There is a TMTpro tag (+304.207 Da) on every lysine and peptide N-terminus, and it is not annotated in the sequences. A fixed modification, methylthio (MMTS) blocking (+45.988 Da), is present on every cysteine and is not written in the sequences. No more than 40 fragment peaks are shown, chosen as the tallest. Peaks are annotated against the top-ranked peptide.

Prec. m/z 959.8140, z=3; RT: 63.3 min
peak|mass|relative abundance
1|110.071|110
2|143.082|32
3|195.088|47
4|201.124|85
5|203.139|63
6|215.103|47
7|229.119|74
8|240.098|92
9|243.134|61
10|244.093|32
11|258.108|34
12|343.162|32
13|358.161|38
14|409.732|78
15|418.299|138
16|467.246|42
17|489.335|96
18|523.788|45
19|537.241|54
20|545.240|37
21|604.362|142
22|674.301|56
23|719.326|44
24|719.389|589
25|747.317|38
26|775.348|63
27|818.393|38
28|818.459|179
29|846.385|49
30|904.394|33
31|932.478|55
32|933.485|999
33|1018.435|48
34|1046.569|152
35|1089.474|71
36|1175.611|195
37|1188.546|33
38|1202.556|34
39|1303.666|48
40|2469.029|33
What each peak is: {"b6": 933.485, "b4": 719.389, "b8": 1175.611, "b5": 818.459, "b7": 1046.569, "b3": 604.362, "b1": 418.299, "imm(H)": 110.071, "b2": 489.335, "int. EQ-H2O": 240.098, "int. DL-CO": 201.124, "int. DL": 229.119, "y2": 203.139, "int. LE": 243.134, "b9": 1303.666, "int. DV": 215.103, "int. HG": 195.088, "int. DLE": 358.161, "int. EQ": 258.108, "int. AA": 143.082, "int. VGAD": 343.162, "int. NE": 244.093}
Candidates: {"LADDVDLEQVANETHGHVGADLAAL": "90%"}
PTMs: only the fixed ones; Molecular formula: C117[13C]7H198N32[15N]2O44; Theoretical neutral mass: 2876.4477 Da; Precursor mass error: -9.6 ppm; Cleavages seen: 10 of 24; Protein match: Transitional endoplasmic reticulum ATPase (VCP, P55072)

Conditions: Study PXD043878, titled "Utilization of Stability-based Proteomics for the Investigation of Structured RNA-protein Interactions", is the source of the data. The sample derives from Homo sapiens. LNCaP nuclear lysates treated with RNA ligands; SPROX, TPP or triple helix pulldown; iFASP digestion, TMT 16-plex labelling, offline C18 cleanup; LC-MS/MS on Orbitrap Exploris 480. Recorded for this sample: strain: LNCaP; material: nuclear lysate. The peptides come from proteins digested with trypsin. Spectra were acquired by HCD fragmentation; the instrument was Orbitrap Exploris 480.